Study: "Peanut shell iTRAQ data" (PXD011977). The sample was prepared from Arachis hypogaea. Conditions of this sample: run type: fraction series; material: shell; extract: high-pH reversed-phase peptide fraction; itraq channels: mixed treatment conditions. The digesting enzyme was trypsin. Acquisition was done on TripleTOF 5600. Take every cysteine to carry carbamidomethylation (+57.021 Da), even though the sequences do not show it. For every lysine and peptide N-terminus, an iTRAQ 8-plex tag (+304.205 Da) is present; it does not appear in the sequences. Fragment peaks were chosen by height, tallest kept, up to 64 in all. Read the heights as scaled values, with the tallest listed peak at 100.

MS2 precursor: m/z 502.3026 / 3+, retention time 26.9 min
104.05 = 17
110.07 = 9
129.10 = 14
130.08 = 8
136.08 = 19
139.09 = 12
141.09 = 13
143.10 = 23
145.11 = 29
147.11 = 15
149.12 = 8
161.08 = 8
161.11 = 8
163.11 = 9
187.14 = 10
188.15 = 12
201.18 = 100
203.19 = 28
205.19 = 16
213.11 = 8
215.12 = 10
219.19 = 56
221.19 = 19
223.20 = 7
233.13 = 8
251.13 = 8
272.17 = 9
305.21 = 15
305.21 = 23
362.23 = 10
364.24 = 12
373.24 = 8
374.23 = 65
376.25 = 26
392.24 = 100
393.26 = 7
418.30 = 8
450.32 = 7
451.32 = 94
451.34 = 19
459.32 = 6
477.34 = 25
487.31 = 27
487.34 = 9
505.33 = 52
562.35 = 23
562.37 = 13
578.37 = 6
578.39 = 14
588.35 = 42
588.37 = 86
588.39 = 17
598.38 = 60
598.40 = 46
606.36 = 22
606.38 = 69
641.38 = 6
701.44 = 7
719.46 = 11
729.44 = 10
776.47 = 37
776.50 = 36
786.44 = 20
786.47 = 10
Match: SLTIGMFK [0.99]
Chemical formula: C55[13C]14H117N15[15N]2O17S
Theoretical neutral mass: 1503.8944 Da
Precursor error: -5.6 ppm
Share of listed intensity explained: 43%
Cleavages seen: 7 of 7
Measured neutral mass: 1503.886 Da
Order not shown by the fragments: none
Peaks accounted for: immonium M 104.05; intact tag 305.21; a1 364.24; b1 392.24; y1 451.32; a2 477.34; b2-H2O 487.31; b2 505.33; a3 578.39; b3-H2O 588.37; y2 598.38; b3 606.38; b4-H2O 701.44; b4 719.46; b5 776.47; y4 786.44